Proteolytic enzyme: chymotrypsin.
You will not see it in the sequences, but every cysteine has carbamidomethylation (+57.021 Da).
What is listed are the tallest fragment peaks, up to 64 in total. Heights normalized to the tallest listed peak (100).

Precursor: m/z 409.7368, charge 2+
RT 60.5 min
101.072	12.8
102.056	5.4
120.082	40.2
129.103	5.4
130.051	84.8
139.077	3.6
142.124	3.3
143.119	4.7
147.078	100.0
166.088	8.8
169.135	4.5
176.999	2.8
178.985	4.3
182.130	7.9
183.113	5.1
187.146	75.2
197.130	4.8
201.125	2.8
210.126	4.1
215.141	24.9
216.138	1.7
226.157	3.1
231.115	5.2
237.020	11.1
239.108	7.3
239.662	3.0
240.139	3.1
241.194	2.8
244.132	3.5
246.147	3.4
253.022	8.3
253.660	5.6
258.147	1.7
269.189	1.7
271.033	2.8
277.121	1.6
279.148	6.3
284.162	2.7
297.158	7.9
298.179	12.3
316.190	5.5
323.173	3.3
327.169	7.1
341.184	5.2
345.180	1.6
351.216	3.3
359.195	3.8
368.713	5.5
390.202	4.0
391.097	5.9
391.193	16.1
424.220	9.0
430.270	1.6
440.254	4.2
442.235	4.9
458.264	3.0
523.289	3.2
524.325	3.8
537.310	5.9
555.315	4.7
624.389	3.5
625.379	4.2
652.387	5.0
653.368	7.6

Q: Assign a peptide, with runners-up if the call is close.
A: {"TLTISGVQ": 0.99}

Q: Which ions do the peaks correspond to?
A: 147.078: y1 | 130.051: y1-17 | 187.146: a2 | 215.141: b2 | 101.072: imm(Q) | 298.179: b3-18 | 316.190: b3 | 183.113: int. IS-18 | 197.130: b2-18 | 555.315: b6-18 | 390.202: y4 | 359.195: int. TISG | 244.132: int. SGV | 246.147: y2 | 201.125: int. IS | 258.147: int. ISG

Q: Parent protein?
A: Ig kappa chain V region 3368 (P01693, Oryctolagus cuniculus), residues 73 to 80 (shared; other genes: 38).

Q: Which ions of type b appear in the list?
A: b2 and b3.